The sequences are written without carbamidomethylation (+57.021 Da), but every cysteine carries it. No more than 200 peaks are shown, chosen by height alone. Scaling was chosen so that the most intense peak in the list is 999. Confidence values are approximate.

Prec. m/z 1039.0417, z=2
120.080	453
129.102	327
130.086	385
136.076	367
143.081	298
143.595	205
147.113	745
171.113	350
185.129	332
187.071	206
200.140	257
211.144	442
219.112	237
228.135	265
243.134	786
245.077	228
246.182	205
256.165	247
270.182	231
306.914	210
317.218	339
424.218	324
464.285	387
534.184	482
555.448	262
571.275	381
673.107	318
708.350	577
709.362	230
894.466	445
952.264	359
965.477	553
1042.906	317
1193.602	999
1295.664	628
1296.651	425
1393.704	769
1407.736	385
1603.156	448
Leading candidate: AALEEGLVTDIASVDEFAVK
Match confidence: almost certain, 99%
Molecular formula: C92H149N21O33 | Calculated mass: 2076.0627 Da | Share of listed intensity explained: 62% | From protein: Signal peptide peptidase SppA (sppA, S5ZZ90) | Precursor neutral mass: 2076.069 Da | Order not shown by the fragments: E4-G6, V8-T9, D10-I11, S13-V14, D15-E16
Assignments: 120.080 -> imm(F); 129.102 -> y1-H2O+; 130.086 -> y1-NH3+; 143.081 -> b2+; 147.113 -> y1+; 171.113 -> internal GL; 185.129 -> internal AL; 187.071 -> internal EG; 219.112 -> internal FA; 243.134 -> internal LE; 245.077 -> internal DE; 246.182 -> y2+; 256.165 -> b3+; 270.182 -> internal GLV; 317.218 -> y3+; 464.285 -> y4+; 571.275 -> b6+; 708.350 -> y6+; 894.466 -> y8+; 965.477 -> y9+; 1193.602 -> y11+; 1393.704 -> y13+

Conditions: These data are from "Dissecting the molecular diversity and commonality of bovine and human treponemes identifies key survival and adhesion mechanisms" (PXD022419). Recorded for this sample: organism: Treponema pedis; material: cell pellet. The proteins had been digested by trypsin. The instrument was Q Exactive.